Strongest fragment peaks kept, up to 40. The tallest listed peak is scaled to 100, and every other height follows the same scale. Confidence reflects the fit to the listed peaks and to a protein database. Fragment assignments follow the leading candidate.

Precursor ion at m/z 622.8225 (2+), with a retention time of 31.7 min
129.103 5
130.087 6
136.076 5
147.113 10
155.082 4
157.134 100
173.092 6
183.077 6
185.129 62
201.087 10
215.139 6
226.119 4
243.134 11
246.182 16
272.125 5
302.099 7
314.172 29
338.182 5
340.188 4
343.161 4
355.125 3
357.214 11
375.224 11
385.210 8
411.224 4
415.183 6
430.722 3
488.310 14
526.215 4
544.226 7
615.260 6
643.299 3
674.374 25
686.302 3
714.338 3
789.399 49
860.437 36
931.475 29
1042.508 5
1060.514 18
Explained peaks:
129.103	y1-18
130.087	y1-17
147.113	y1
157.134	a2
173.092	EA-28 internal
183.077	EA-18 internal
185.129	b2
201.087	EA internal
215.139	LE-28 internal
243.134	LE internal
246.182	y2
272.125	EAA internal
302.099	N[Deamidated]GE internal
314.172	b3
357.214	y3-18
375.224	y3
385.210	b4
415.183	N[Deamidated]GEL internal
430.722	y8^2
488.310	y4
674.374	y6
789.399	y7
860.437	y8
931.475	y9
1042.508	y10-18
1060.514	y10
Assignment: ALEAAN[Deamidated]GELEVK (firm)
Mods: deamidation on N6 | Formula: C53H89N13O21 | Calculated mass: 1243.6296 Da

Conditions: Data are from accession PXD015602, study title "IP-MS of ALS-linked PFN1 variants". Sample: Homo sapiens. Experimental condition: extract: immunoprecipitation of PFN1. enzyme=trypsin. Fragmentation was carried out by HCD, with Q Exactive as the instrument.